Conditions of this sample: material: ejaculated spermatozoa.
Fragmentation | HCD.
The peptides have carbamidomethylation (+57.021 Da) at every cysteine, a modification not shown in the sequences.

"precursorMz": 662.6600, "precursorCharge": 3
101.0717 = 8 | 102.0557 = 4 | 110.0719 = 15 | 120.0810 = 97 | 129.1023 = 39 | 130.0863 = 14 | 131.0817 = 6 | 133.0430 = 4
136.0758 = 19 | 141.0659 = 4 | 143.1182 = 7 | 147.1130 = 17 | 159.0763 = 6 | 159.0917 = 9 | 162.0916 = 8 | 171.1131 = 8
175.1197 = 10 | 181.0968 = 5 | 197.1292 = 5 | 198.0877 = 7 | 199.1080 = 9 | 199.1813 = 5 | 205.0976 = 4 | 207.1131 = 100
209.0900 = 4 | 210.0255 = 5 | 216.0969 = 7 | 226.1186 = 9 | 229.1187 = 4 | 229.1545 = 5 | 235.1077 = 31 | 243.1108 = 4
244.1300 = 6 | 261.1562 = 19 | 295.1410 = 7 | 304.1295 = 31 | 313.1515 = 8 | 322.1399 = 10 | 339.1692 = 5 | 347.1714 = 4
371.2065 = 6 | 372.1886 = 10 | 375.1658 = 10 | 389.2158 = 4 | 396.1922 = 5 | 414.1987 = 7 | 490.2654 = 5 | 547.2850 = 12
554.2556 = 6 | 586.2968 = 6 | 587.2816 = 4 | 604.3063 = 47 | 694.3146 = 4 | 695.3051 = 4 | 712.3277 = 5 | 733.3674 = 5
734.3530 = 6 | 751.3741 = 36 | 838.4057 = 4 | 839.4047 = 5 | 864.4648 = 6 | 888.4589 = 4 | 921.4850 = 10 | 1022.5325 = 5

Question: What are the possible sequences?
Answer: SFSAPTNTGTTGLFGGTQNK (99%)

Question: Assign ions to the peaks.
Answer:
* 101.0717 = imm Q
* 120.0810 = imm F
* 129.1023 = y1-H2O
* 130.0863 = y1-NH3
* 131.0817 = y2 2+
* 141.0659 = int. SA-H2O
* 143.1182 = int. GL-CO
* 147.1130 = y1
* 159.0763 = int. SA
* 171.1131 = int. GL
* 181.0968 = int. PT-H2O
* 198.0877 = int. TN-H2O
* 199.1080 = int. PT
* 205.0976 = int. FG
* 207.1131 = a2
* 216.0969 = int. TN
* 235.1077 = b2
* 243.1108 = int. QN
* 244.1300 = y2-NH3
* 261.1562 = y2
* 295.1410 = int. PTN-H2O
* 304.1295 = b3-H2O
* 313.1515 = int. PTN
* 322.1399 = b3
* 371.2065 = y3-H2O
* 372.1886 = y3-NH3
* 375.1658 = b4-H2O
* 389.2158 = y3
* 414.1987 = int. PTNT
* 490.2654 = y4
* 547.2850 = y5
* 586.2968 = y6-H2O
* 587.2816 = y6-NH3
* 604.3063 = y6
* 733.3674 = y7-H2O
* 734.3530 = y7-NH3
* 751.3741 = y7
* 864.4648 = y8
* 921.4850 = y9
* 1022.5325 = y10

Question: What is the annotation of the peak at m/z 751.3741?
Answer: m/z 751.3741 corresponds to y7, i.e. the last 7 residues (FGGTQNK), charge 1+.

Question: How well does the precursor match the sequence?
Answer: By calculation the m/z is 662.6570, which means an error of +4.6 ppm.

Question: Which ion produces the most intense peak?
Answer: m/z 207.1131: a2, the first 2 residues (SF), charge 1+, minus CO.

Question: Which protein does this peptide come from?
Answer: Nucleoporin p54 (NUP54, Q7Z3B4), residues 40 to 59.